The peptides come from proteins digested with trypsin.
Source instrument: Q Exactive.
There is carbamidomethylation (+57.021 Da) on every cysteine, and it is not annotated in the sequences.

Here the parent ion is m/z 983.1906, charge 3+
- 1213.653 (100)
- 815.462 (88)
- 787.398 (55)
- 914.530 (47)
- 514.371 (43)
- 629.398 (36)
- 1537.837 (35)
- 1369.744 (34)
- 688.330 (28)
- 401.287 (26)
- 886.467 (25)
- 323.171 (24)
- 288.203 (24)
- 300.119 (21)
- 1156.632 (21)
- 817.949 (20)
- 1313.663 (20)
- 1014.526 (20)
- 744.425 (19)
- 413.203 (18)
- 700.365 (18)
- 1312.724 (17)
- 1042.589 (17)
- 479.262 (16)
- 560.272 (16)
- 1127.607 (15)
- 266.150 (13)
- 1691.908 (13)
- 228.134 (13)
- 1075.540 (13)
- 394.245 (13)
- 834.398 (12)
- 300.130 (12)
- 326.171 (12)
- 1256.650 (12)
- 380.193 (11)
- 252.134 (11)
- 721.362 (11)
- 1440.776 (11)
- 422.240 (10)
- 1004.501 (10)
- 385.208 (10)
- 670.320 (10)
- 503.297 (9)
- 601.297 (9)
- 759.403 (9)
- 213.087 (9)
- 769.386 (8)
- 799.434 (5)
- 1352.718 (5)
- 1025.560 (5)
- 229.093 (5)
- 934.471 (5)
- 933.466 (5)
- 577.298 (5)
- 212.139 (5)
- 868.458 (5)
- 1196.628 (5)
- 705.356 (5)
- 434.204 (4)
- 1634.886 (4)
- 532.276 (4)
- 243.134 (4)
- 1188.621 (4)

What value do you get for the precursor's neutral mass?
Multiplying (m/z − 1.00728) by 3 gives a neutral mass of 2946.550 Da.

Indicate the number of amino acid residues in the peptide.
28 residues in total.

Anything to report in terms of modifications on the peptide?
No, there is none to report.

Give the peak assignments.
y11 = 1213.653; y7 = 815.462; b7 = 787.398; y8 = 914.530; y4 = 514.371; y5 = 629.398; y15 = 1537.837; y13 = 1369.744; b6 = 688.330; y3 = 401.287; b8 = 886.467; internal GPPA = 323.171; y2 = 288.203; b3 = 300.119; y10 = 1156.632; y16++ = 817.949; b12 = 1313.663; b9 = 1014.526; y6 = 744.425; b4 = 413.203; internal PDLFQV = 700.365; y12 = 1312.724; y9 = 1042.589; internal PPAGVG = 479.262; b5 = 560.272; b10 = 1127.607; internal PPA = 266.150; y17 = 1691.908; internal QV = 228.134; internal GNQ = 300.130; internal PDL = 326.171; b11 = 1256.650; internal GPP = 252.134; y14 = 1440.776; internal PPAGV = 422.240; a4 = 385.208; b6-H2O = 670.320; internal PDLFQ = 601.297; a7 = 759.403; internal PD = 213.087; b7-H2O = 769.386; y13-NH3 = 1352.718; y9-NH3 = 1025.560; b8-H2O = 868.458; y11-NH3 = 1196.628; y16 = 1634.886; a5 = 532.276; internal LE = 243.134

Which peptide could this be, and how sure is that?
SPDLFQVVQLEGPPAGVGNQVADDILIR
Certainty: confident

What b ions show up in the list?
b3, b4, b5, b6, b7, b8, b9, b10, b11 and b12.

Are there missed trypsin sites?
Count: 0.